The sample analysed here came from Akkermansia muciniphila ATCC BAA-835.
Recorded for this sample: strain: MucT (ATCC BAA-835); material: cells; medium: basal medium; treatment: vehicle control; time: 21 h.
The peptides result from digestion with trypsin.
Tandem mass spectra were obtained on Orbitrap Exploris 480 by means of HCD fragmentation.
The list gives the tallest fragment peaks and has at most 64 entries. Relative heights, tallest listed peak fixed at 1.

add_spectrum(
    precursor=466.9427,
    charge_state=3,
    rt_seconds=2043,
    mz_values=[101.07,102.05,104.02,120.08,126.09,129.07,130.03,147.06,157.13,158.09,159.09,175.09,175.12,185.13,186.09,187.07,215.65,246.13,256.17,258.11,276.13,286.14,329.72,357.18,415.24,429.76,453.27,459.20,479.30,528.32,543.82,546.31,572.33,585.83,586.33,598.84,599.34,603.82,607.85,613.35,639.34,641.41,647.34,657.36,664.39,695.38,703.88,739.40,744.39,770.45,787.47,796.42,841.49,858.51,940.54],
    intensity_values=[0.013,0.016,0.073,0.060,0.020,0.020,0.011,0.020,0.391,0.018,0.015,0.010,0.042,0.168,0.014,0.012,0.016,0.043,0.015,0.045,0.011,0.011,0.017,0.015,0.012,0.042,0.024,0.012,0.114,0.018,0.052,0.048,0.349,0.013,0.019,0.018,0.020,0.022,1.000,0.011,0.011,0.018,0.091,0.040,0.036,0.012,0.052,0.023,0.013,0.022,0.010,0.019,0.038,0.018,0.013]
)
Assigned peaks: 175.12 = y1 +R, 329.72 = y5^2, 858.51 = y7 +AE, 429.76 = y7^2, 479.30 = y8^2 +V, 543.82 = y9^2 +E, 572.33 = y10^2 +G, 607.85 = y11^2 +A, 664.39 = y12^2 +L, 185.13 = b2 +AL, 256.17 = b3 +A, 158.09 = y1-NH3, 415.24 = y3-NH3, 528.32 = y4-NH3, 641.41 = y5-NH3, 770.45 = y6-NH3, 841.49 = y7-NH3, 598.84 = y11-H2O^2, 599.34 = y11-NH3^2, 157.13 = a2, 101.07 = int(AG-CO), 129.07 = int(AG), 187.07 = int(GE), 258.11 = int(AGE), 286.14 = int(GEV), 357.18 = int(AGEV), 102.05 = immonium E
Peptide call: ALAGEVAELIRTR (0.99)
Mass error: +5.1 ppm
Matched intensity: 78%
Cleavages seen: 8 of 12
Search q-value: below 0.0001
From protein: Glucosamine-6-phosphate deaminase (nagB, B2UN29)
Order taken from the database: A7-E8, L9-T12